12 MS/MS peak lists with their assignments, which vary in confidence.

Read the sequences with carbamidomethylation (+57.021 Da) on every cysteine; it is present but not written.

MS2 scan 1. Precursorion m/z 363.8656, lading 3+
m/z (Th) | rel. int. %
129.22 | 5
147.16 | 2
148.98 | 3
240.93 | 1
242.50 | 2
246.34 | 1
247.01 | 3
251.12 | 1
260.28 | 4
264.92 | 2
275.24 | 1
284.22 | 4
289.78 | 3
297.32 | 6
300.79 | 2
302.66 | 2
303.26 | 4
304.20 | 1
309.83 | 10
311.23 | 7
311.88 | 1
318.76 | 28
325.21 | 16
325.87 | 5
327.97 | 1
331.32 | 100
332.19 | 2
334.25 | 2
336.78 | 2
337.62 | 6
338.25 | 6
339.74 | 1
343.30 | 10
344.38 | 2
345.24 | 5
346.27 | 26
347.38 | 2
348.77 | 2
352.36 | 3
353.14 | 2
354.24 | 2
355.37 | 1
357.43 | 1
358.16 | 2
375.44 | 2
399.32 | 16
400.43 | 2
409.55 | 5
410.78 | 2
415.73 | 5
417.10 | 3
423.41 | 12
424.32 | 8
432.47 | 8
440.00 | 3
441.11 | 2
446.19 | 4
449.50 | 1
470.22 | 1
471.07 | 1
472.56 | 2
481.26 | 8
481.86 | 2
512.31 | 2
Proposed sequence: LRELHT[Phospho]LK
Assignment confidence: 90%
Formula: C45H81N14O15P
Precursor error: +0.6 ppm
Share of listed intensity explained: 49%
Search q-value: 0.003
Neutral mass: 1088.575 Da
Assigned peaks:
- y2, 260.28
- b5++, 325.21
- parent-H3PO4+++, 331.32
- y3-H3PO4, 343.30
- y5++, 346.27
- b3, 399.32
- b3 isotope, 400.43
- b7-H3PO4++, 423.41
- b4, 512.31

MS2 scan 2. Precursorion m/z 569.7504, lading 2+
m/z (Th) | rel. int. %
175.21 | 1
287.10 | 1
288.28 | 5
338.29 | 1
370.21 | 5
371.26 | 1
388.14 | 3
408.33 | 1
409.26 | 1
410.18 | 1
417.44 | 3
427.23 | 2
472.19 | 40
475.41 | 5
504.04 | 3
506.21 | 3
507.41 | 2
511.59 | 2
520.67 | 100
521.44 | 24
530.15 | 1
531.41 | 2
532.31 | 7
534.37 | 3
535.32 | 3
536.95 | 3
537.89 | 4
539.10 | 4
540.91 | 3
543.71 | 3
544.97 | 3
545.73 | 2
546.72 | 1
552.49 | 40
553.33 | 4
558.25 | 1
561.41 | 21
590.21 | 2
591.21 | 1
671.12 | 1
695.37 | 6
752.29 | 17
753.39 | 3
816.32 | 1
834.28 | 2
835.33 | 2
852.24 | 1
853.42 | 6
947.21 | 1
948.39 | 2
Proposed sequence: no peptide assigned
Neutral mass: 1137.486 Da

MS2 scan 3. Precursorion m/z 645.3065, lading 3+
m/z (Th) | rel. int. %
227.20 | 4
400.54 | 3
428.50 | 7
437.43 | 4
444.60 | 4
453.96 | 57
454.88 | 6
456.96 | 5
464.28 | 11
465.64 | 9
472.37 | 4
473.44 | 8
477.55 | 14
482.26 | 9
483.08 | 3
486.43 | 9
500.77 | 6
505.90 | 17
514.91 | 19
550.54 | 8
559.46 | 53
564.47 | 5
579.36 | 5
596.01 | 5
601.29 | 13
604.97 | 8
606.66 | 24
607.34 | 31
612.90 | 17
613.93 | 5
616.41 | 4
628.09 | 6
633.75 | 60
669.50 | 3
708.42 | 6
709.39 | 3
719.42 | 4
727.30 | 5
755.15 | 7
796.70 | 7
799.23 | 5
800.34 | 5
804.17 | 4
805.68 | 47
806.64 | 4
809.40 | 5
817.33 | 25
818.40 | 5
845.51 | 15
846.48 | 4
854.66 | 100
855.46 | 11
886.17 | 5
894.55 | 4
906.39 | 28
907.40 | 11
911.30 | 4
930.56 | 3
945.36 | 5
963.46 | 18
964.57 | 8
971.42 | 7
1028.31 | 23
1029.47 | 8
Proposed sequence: no confident match
Neutral mass: 1932.898 Da

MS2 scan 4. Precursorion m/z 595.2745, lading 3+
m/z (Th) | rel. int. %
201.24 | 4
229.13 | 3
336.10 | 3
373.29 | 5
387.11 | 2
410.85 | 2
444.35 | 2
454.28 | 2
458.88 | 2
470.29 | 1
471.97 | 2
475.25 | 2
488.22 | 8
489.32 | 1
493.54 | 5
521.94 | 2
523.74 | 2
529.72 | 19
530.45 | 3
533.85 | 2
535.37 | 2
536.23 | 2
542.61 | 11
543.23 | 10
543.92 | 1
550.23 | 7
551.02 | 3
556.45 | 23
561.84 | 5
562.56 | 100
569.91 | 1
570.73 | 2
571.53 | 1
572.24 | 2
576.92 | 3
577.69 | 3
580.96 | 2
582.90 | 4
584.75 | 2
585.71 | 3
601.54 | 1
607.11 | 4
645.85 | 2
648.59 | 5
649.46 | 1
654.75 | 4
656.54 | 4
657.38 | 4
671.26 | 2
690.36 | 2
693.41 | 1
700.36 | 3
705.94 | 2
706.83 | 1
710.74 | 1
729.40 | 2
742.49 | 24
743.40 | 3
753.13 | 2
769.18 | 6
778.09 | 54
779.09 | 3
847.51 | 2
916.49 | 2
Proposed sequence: no reliable match
Neutral mass: 1782.802 Da

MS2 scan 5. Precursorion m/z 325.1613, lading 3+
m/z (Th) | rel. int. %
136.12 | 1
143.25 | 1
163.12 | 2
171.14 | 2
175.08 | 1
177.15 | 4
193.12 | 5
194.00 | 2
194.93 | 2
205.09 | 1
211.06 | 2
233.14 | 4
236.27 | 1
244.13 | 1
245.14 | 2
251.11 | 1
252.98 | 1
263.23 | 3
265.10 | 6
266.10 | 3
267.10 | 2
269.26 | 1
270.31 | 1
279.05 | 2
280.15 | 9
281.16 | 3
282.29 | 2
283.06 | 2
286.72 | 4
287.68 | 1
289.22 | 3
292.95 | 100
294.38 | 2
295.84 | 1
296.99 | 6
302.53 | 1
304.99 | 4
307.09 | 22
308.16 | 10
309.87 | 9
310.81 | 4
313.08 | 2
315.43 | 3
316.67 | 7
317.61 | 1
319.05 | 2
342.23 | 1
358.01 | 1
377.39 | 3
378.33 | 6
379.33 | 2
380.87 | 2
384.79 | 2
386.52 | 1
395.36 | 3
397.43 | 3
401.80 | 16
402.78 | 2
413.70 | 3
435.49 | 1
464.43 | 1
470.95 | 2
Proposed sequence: unknown
Neutral mass: 972.462 Da

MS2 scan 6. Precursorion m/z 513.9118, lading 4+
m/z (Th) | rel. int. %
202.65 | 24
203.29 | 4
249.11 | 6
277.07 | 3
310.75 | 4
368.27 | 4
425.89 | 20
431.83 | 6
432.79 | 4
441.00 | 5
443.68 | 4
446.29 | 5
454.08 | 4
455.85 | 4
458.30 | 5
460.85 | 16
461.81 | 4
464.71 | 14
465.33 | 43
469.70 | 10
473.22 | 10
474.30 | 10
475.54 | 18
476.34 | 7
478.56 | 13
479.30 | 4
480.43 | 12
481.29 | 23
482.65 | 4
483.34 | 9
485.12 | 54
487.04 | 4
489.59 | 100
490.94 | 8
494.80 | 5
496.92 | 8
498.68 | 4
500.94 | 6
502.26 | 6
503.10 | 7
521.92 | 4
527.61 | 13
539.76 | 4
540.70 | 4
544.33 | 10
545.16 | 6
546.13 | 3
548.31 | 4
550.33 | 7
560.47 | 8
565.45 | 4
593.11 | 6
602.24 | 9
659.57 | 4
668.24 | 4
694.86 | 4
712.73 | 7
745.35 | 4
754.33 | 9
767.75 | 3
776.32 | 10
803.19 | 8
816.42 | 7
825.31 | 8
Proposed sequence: unidentified
Neutral mass: 2051.618 Da

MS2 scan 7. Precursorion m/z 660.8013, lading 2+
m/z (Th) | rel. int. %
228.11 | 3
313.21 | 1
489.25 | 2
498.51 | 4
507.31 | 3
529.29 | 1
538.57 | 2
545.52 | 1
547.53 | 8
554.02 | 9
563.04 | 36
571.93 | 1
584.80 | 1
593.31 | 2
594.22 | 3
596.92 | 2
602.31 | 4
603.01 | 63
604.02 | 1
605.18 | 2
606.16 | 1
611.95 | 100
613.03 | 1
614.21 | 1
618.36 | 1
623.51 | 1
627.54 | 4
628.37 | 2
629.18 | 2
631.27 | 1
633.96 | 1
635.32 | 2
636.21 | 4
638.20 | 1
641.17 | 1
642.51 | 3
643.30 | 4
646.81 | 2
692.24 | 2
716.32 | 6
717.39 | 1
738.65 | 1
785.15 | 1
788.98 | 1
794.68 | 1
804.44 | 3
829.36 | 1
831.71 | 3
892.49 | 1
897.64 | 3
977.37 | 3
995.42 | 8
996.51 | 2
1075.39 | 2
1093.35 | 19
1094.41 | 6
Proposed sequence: KVPS[Phospho]LSSLSS[Phospho]R
Assignment confidence: 50%
Other possibilities: KVPS[Phospho]LSSLS[Phospho]SR, probability 45%
Too few site-determining ions to place the modification firmly.
Neutral mass: 1319.588 Da
Assigned peaks (best match):
- b2, 228.11
- b5-H3PO4, 507.31
- y9++ or y10-H3PO4++, 547.53
- b6-H3PO4, 594.22
- parent-H3PO4++, 611.95
- y6-H3PO4, 618.36
- y5, 629.18
- y6, 716.32
- y6 isotope, 717.39
- y9-H3PO4, 995.42
- y9-H3PO4 isotope, 996.51
- y9, 1093.35

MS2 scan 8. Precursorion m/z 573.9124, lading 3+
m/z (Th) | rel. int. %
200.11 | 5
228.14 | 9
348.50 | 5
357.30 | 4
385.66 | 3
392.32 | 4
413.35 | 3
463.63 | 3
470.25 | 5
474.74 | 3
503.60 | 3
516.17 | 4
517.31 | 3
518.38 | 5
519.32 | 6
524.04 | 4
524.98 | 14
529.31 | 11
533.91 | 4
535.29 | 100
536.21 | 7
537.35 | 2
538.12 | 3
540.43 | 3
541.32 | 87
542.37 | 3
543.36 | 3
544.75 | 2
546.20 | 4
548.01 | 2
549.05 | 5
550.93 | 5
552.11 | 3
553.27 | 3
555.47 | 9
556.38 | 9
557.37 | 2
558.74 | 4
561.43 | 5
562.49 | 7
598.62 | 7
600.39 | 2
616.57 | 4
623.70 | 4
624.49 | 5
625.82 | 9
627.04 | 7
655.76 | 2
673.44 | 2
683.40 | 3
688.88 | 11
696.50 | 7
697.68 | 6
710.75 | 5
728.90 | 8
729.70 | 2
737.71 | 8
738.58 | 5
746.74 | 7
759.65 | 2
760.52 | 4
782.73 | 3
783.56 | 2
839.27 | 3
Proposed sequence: NLEIVNSS[Phospho]SPSS[Phospho]PTK
Assignment confidence: 30%
Other possibilities: NLEIVNSSS[Phospho]PSS[Phospho]PTK, probability 20%; NLEIVNS[Phospho]SSPSS[Phospho]PTK, probability 20%
Too few site-determining ions to place the modification firmly.
Neutral mass: 1718.715 Da
Assigned peaks (best match):
- a2, 200.11
- b2, 228.14
- b3, 357.30
- parent-H3PO4+++, 541.32
- y11++, 625.82
- b6, 683.40

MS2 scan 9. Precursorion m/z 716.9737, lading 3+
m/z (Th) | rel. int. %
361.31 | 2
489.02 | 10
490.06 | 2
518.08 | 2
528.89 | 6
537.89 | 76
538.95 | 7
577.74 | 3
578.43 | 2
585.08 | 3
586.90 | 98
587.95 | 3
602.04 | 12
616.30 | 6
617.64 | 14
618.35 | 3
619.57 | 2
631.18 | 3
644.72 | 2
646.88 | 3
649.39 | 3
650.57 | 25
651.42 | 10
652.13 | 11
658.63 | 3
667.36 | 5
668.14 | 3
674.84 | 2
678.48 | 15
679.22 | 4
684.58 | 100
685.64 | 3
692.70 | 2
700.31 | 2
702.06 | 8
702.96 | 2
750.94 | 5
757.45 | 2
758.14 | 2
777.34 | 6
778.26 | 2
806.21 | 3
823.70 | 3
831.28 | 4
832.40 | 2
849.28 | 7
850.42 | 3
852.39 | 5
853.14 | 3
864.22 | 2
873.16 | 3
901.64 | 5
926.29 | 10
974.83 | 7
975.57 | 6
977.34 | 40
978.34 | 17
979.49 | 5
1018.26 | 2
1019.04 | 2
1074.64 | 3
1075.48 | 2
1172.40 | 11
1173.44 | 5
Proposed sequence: LSFGDESLKPPPS[Phospho]PGSMS[Phospho]R
Assignment confidence: 40%
Other possibilities: LSFGDESLKPPPS[Phospho]PGS[Phospho]MSR, probability 35%; LSFGDESLKPPPSPGS[Phospho]MS[Phospho]R, probability 25%
Too few site-determining ions to place the modification firmly.
Neutral mass: 2147.899 Da
Assigned peaks (best match):
- b9++ or y9-H3PO4++, 489.02
- y10++, 586.90
- y11-H3PO4++, 602.04
- y6-H3PO4, 616.30
- b6, 649.39
- y17+++ or y11++, 650.57
- parent-H3PO4+++, 684.58
- y13-H3PO4++, 702.06
- y13++, 750.94
- b8, 849.28
- b8 isotope, 850.42
- y16-H3PO4++, 852.39
- y16++, 901.64
- y17-H3PO4++, 926.29
- y17++, 974.83
- b9, 977.34
- b10, 1074.64
- y10, 1172.40
- y10 isotope, 1173.44

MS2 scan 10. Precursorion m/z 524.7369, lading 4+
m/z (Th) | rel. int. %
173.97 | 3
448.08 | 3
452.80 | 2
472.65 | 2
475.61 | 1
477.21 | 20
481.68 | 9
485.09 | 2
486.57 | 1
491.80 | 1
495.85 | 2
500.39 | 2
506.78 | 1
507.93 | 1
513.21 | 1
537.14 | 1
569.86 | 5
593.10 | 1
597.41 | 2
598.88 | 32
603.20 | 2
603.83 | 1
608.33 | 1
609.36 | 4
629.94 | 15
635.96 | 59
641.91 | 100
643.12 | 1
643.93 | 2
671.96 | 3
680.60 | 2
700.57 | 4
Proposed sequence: [Acetyl]-MESSS[Phospho]PHHSHIVEVNVGK
Assignment confidence: 75%
Other possibilities: [Acetyl]-MESSSPHHS[Phospho]HIVEVNVGK, probability 5%; [Acetyl]-MES[Phospho]SSPHHSHIVEVNVGK, probability 5%
Too few site-determining ions to place the modification firmly.
Neutral mass: 2094.918 Da
Assigned peaks (best match):
- b1, 173.97
- y12+++, 452.80
- b4, 477.21
- y15+++, 569.86
- y16+++ or b15+++, 598.88
- y17+++, 641.91
- b5, 643.93

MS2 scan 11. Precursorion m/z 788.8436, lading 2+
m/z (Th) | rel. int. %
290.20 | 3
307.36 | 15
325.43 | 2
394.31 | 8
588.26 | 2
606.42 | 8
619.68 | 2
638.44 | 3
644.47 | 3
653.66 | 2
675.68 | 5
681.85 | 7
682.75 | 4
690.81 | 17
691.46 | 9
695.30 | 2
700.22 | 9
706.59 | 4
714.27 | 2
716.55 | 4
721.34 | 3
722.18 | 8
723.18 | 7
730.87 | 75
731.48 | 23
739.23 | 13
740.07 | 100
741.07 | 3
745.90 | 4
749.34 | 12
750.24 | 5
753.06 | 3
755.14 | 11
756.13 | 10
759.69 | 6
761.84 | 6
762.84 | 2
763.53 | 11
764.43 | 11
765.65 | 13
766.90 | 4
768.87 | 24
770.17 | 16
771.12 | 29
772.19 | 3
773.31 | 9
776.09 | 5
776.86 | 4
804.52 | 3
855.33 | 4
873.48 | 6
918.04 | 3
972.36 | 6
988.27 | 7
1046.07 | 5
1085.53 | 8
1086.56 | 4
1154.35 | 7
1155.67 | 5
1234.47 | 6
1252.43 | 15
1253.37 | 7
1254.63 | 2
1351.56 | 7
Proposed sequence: unassigned
Neutral mass: 1575.673 Da

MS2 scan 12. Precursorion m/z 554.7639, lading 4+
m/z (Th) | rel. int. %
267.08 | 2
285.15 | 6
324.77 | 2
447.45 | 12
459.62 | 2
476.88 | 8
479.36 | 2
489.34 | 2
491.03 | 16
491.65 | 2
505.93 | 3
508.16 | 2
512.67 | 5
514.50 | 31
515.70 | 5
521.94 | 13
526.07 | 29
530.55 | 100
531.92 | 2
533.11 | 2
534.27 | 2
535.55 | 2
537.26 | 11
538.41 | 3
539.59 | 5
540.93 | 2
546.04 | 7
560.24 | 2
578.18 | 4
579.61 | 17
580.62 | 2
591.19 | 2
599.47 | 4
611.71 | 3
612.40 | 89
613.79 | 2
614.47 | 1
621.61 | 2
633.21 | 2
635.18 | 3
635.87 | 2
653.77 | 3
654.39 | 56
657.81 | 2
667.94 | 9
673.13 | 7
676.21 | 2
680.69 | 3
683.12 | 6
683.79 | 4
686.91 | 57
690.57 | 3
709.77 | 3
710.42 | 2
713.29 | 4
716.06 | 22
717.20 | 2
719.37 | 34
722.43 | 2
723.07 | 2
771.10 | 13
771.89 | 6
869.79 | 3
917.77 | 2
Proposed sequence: ASGS[Phospho]PPVPVM[Oxidation]HS[Phospho]PPRPVTVK
Assignment confidence: 75%
Other possibilities: AS[Phospho]GSPPVPVM[Oxidation]HS[Phospho]PPRPVTVK, probability 15%; ASGS[Phospho]PPVPVM[Oxidation]HSPPRPVT[Phospho]VK, probability 5%
Too few site-determining ions to place the modification firmly.
Neutral mass: 2215.026 Da
Assigned peaks (best match):
- b4-H3PO4, 285.15
- y8++, 447.45
- y13+++, 514.50
- b15-H3PO4+++, 526.07
- parent-H3PO4++++, 530.55
- y16-H3PO4+++ or y15+++, 579.61
- y10++, 599.47
- y16+++, 612.40
- y17+++, 667.94
- y18+++, 686.91
- y19+++, 716.06
- y13++, 771.10

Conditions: Sample species: Arabidopsis thaliana. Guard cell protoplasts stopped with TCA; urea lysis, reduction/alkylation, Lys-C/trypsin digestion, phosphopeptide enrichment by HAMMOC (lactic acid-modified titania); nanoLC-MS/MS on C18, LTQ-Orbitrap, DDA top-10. Peptides were generated by digestion with trypsin. The mass spectrometer used for acquisition was LTQ Orbitrap. The fragment scans are low resolution (about ±0.5 m/z).